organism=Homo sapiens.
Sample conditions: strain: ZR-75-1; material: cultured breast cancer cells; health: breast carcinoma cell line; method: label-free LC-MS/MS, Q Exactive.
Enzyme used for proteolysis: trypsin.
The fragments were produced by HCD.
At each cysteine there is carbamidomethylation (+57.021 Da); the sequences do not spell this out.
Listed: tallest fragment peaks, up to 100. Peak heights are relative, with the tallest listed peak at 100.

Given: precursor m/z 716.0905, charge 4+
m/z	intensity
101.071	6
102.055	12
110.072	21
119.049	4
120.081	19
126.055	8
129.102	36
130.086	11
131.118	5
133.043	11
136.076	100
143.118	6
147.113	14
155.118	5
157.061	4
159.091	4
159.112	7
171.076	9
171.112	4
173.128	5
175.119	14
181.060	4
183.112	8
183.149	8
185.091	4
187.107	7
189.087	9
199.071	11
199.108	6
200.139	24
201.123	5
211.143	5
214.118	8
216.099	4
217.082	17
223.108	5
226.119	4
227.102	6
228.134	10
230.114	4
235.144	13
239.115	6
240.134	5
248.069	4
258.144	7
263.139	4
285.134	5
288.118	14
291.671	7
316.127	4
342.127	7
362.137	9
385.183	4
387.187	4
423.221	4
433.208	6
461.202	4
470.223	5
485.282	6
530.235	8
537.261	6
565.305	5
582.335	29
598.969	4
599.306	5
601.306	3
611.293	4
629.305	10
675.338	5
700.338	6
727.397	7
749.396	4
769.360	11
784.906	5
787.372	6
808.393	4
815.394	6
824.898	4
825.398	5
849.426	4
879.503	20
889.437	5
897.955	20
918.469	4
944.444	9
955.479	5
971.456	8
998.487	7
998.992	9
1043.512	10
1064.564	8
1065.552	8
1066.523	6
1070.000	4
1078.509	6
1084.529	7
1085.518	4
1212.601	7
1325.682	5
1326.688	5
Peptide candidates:
  ESYVNLCSNPEDKLQIYRDNFEK | 99%
Elemental formula: C124H189N33O43S | Calculated monoisotopic mass: 2860.3338 Da | Precursor mass error: -0.3 ppm | Matched intensity: 47% | Backbone bonds with an ion: 15 of 22 | Protein's organism: Homo sapiens | Measured neutral mass: 2860.333 Da
Explained peaks: 101.071 imm(Q), 102.055 a1, 120.081 imm(F), 129.102 y1-H2O, 130.086 y1-NH3, 133.043 imm(C(cam)), 136.076 imm(Y), 147.113 y1, 189.087 a2, 199.071 b2-H2O, 217.082 b2, 258.144 y2-H2O, 342.127 internal-PED, 362.137 b3-H2O, 423.221 y3, 461.202 b4-H2O, 470.223 internal-PEDK, 537.261 y4, 598.969 y14³⁺, 599.306 y14³⁺ 13C, 727.397 y11²⁺, 784.906 y12²⁺, 808.393 y6, 849.426 y13²⁺, 889.437 y14-NH3²⁺, 897.955 y14²⁺, 971.456 y7, 998.487 y16²⁺, 998.992 y16²⁺ 13C, 1066.523 y8-H2O, 1070.000 y17-NH3²⁺, 1078.509 y17²⁺, 1084.529 y8, 1212.601 y9, 1325.682 y10, 1326.688 y10 13C